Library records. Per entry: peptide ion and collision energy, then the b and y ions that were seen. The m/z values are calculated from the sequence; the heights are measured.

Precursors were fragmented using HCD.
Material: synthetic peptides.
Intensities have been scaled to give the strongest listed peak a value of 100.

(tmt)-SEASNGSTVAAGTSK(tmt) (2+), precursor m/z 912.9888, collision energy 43
317.202 | 47 <b1>; 376.276 | 39 <y1>; 446.245 | 100 <b2>; 463.308 | 35 <y2>; 517.282 | 44 <b3>; 564.355 | 17 <y3>; 604.314 | 32 <b4>; 621.377 | 44 <y4>;
690.370 | 12 <y13^2>; 692.414 | 33 <y5>; 718.357 | 23 <b5>; 763.451 | 35 <y6>; 775.378 | 20 <b6>; 963.458 | 27 <b8>; 1050.599 | 3 <y9>; 1062.526 | 19 <b9>;
1107.621 | 6 <y10>; 1133.564 | 16 <b10>; 1204.601 | 6 <b11>; 1221.664 | 2 <y11>; 1261.622 | 3 <b12>; 1308.696 | 4 <y12>; 1379.733 | 3 <y13>

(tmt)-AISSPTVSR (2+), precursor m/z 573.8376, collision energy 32
175.119 | 100 <y1>; 262.151 | 10 <y2>; 280.164 | 3 <y5^2>; 301.207 | 82 <b1>; 361.219 | 6 <y3>; 367.196 | 2 <y7^2>; 414.291 | 51 <b2>; 462.267 | 2 <y4>;
501.323 | 26 <b3>; 559.320 | 40 <y5>; 588.355 | 71 <b4>; 646.352 | 19 <y6>; 733.384 | 71 <y7>; 786.456 | 76 <b6>; 846.468 | 79 <y8>; 885.524 | 52 <b7>;
972.556 | 48 <b8>

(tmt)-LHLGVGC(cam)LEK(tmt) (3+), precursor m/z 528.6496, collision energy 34
240.660 | 13 <b2^2>; 297.202 | 15 <b3^2>; 309.705 | 2 <y3^2>; 325.713 | 97 <b4^2>; 343.254 | 14 <b1>; 375.247 | 21 <b5^2>; 376.276 | 49 <y1>; 389.720 | 5 <y4^2>;
403.758 | 35 <b6^2>; 480.313 | 66 <b2>; 483.773 | 32 <b7^2>; 505.318 | 100 <y2>; 540.315 | 5 <b8^2>; 552.818 | 2 <y8^2>; 593.397 | 14 <b3>; 604.837 | 4 <b9^2>;
618.402 | 52 <y3>; 621.347 | 1 <y9^2>; 650.419 | 36 <b4>; 778.433 | 19 <y4>; 806.509 | 16 <b6>; 835.455 | 55 <y5>; 934.523 | 5 <y6>; 966.539 | 3 <b7>;
991.544 | 7 <y7>

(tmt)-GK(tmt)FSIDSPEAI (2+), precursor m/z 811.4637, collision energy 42
132.102 | 7 <y1>; 203.139 | 4 <y2>; 287.192 | 3 <b1>; 429.234 | 4 <y4>; 496.321 | 7 <b5^2>; 553.834 | 100 <b6^2>; 597.350 | 21 <b7^2>; 644.450 | 6 <b2>;
645.877 | 7 <b8^2>; 710.398 | 9 <b9^2>; 745.916 | 1 <b10^2>; 791.518 | 4 <b3>; 878.550 | 6 <b4>; 991.634 | 2 <b5>; 1106.661 | 12 <b6>; 1193.693 | 2 <b7>

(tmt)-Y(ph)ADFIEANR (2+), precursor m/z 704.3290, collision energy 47
175.119 | 55 <y1>; 289.162 | 9 <y2>; 360.199 | 32 <y3>; 473.200 | 21 <b1>; 489.242 | 10 <y4>; 544.237 | 10 <b2>; 602.326 | 4 <y5>; 659.264 | 100 <b3>;
749.394 | 22 <y6>; 806.332 | 31 <b4>; 864.421 | 2 <y7>; 919.416 | 6 <b5>; 935.458 | 3 <y8>; 1048.459 | 3 <b6>

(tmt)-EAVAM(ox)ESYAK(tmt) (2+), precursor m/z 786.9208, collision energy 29
359.213 | 57 <b1>; 376.276 | 43 <y1>; 430.250 | 57 <b2>; 447.313 | 36 <y2>; 529.318 | 100 <b3>; 600.355 | 50 <b4>; 610.376 | 21 <y3>; 697.408 | 43 <y4>;
747.391 | 21 <b5>; 826.451 | 29 <y5>; 876.433 | 29 <b6>; 963.465 | 14 <b7>; 973.486 | 21 <y6>; 1044.523 | 50 <y7>; 1126.529 | 14 <b8>; 1143.592 | 21 <y8>;
1197.566 | 21 <b9>; 1214.629 | 21 <y9>

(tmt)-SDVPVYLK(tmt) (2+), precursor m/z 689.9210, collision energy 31
317.202 | 9 <b1>; 376.276 | 28 <y1>; 424.776 | 2 <y5^2>; 432.229 | 100 <b2>; 489.360 | 16 <y2>; 531.298 | 78 <b3>; 628.350 | 5 <b4>; 652.423 | 22 <y3>;
727.419 | 14 <b5>; 751.492 | 4 <y4>; 848.544 | 92 <y5>; 890.482 | 13 <b6>; 947.613 | 35 <y6>; 1003.566 | 11 <b7>; 1062.640 | 6 <y7>

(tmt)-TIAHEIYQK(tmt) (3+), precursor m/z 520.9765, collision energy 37
326.703 | 68 <b4^2>; 331.218 | 6 <b1>; 376.276 | 55 <y1>; 391.224 | 77 <b5^2>; 444.302 | 22 <b2>; 447.766 | 8 <b6^2>; 504.334 | 37 <y2>; 515.339 | 100 <b3>;
652.398 | 16 <b4>; 667.398 | 57 <y3>; 780.482 | 17 <y4>; 909.524 | 6 <y5>

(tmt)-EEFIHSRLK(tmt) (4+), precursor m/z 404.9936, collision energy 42
290.522 | 6 <y5^3>; 323.234 | 4 <y3^2>; 359.213 | 70 <b1>; 366.750 | 26 <y4^2>; 376.276 | 25 <y1>; 435.280 | 49 <y5^2>; 488.255 | 100 <b2>; 489.360 | 19 <y2>;
491.822 | 10 <y6^2>; 565.356 | 1 <y7^2>; 629.877 | 1 <y8^2>; 635.324 | 26 <b3>; 748.408 | 3 <b4>

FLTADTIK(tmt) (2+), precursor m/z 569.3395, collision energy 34
261.160 | 41 <b2>; 362.207 | 11 <b3>; 376.276 | 90 <y1>; 489.360 | 66 <y2>; 590.407 | 68 <y3>; 705.434 | 100 <y4>; 776.472 | 50 <y5>; 877.519 | 70 <y6>

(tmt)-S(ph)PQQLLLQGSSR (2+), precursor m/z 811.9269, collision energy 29
175.119 | 16 <y1>; 262.151 | 2 <y2>; 349.183 | 2 <y3>; 397.169 | 100 <b1>; 406.204 | 15 <y4>; 534.263 | 12 <y5>; 613.846 | 3 <y11^2>; 622.280 | 5 <b3>;
647.347 | 15 <y6>; 750.339 | 10 <b4>; 760.431 | 16 <y7>; 863.423 | 7 <b5>; 873.515 | 14 <y8>; 976.507 | 9 <b6>; 1001.574 | 8 <y9>; 1089.591 | 6 <b7>;
1129.632 | 4 <y10>; 1217.649 | 3 <b8>; 1226.685 | 83 <y11>

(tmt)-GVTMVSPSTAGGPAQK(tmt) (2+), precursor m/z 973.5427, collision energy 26
287.192 | 7 <b1>; 376.276 | 35 <y1>; 386.260 | 26 <b2>; 487.308 | 24 <b3>; 504.334 | 15 <y2>; 571.822 | 5 <y10^2>; 615.338 | 3 <y11^2>; 618.348 | 45 <b4>;
672.424 | 20 <y4>; 717.417 | 100 <b5>; 729.446 | 14 <y5>; 780.916 | 2 <y14^2>; 786.467 | 41 <y6>; 804.449 | 92 <b6>; 857.504 | 16 <y7>; 958.552 | 16 <y8>;
988.534 | 7 <b8>; 1045.584 | 8 <y9>; 1089.581 | 13 <b9>; 1142.637 | 93 <y10>; 1160.618 | 23 <b10>; 1217.640 | 11 <b11>; 1229.669 | 89 <y11>; 1274.661 | 14 <b12>;
1328.737 | 24 <y12>; 1442.751 | 10 <b14>; 1459.778 | 15 <y13>; 1560.825 | 17 <y14>; 1570.810 | 14 <b15>; 1659.894 | 3 <y15>

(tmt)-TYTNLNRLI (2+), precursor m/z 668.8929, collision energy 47
132.102 | 8 <y1>; 245.186 | 8 <y2>; 331.218 | 72 <b1>; 401.287 | 14 <y3>; 422.256 | 2 <y7^2>; 494.281 | 60 <b2>; 515.330 | 13 <y4>; 546.804 | 6 <b7^2>;
595.329 | 60 <b3>; 628.414 | 9 <y5>; 709.372 | 100 <b4>; 742.457 | 8 <y6>; 822.456 | 16 <b5>; 843.505 | 9 <y7>; 936.499 | 18 <b6>; 1006.568 | 8 <y8>

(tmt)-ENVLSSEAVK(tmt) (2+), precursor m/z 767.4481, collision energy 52
359.213 | 77 <b1>; 376.276 | 26 <y1>; 473.256 | 100 <b2>; 475.344 | 6 <y2>; 546.381 | 5 <y3>; 572.324 | 31 <b3>; 675.424 | 2 <y4>; 685.408 | 11 <b4>;
772.440 | 5 <b5>; 859.472 | 3 <b6>; 988.515 | 1 <b7>